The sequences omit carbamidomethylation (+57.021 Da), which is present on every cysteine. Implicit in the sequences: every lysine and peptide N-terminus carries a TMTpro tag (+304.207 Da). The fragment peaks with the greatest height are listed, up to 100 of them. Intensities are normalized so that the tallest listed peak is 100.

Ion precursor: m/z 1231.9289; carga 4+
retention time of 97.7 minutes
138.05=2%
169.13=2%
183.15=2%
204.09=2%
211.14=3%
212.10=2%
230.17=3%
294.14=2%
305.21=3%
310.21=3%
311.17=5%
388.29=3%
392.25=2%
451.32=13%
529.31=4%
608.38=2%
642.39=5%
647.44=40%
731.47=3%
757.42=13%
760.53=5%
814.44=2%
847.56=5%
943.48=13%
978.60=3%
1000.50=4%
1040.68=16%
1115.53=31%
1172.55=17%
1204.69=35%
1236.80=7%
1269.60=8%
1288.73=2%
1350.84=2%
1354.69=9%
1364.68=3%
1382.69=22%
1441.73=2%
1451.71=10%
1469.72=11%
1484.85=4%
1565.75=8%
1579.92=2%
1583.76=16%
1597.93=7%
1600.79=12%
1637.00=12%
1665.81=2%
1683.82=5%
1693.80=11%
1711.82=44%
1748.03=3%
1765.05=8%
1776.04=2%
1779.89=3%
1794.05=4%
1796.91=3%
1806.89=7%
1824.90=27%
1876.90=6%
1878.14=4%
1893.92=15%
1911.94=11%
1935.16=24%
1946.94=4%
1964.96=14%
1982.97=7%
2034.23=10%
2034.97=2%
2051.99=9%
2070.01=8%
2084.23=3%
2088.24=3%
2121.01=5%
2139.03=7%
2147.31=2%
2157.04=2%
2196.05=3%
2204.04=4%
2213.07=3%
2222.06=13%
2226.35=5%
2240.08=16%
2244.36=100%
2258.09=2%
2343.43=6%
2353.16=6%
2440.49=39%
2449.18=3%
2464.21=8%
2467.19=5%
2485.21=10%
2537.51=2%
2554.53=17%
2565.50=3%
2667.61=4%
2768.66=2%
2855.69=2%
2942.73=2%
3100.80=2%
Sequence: SHLDGEGDGPLSNQLSASSTINPVPLVGLQKPEMSLPVK
Posterior probability: 99%
PTMs: only the fixed ones | Formula: C198[13C]21H362N50[15N]6O68S | Residues whose order the peaks leave open: P32-E33, P37-V38
Assignments:
- internal PL-CO, 183.15
- internal PL, 211.14
- internal NP, 212.10
- intact tag, 305.21
- internal VPL, 310.21
- internal NPV, 311.17
- b1, 392.25
- y1, 451.32
- b2, 529.31
- internal PLVGLQ, 608.38
- b3, 642.39
- y3, 647.44
- internal GLQK, 731.47
- b4, 757.42
- y4, 760.53
- b5, 814.44
- y5, 847.56
- b6, 943.48
- y6, 978.60
- b7, 1000.50
- b8, 1115.53
- b9, 1172.55
- y8, 1204.69
- b10, 1269.60
- a11, 1354.69
- b11-H2O, 1364.68
- b11, 1382.69
- a12, 1441.73
- b12-H2O, 1451.71
- b12, 1469.72
- b13-H2O, 1565.75
- b13, 1583.76
- y9, 1637.00
- a14, 1683.82
- b14-H2O, 1693.80
- b14, 1711.82
- y10-NH3, 1748.03
- y10, 1765.05
- a15, 1796.91
- b15-H2O, 1806.89
- b15, 1824.90
- y11, 1878.14
- b16-H2O, 1893.92
- b16, 1911.94
- y12, 1935.16
- b17-H2O, 1964.96
- b17, 1982.97
- y13, 2034.23
- b18-H2O, 2051.99
- b18, 2070.01
- b19-H2O, 2139.03
- y14, 2147.31
- b19, 2157.04
- y15-H2O, 2226.35
- b20-H2O, 2240.08
- y15, 2244.36
- b20, 2258.09
- y16, 2343.43
- b21-H2O, 2353.16
- y17, 2440.49
- b22-H2O, 2467.19
- b22, 2485.21
- y18-NH3, 2537.51
- y18, 2554.53
- y19, 2667.61
- y20, 2768.66
- y21, 2855.69
- y22, 2942.73
- y24, 3100.80

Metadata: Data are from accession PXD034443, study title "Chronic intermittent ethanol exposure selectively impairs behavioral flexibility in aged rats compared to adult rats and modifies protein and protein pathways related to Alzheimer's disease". The sample material stems from Rattus norvegicus. enzyme=trypsin. Instrument = Q Exactive HF.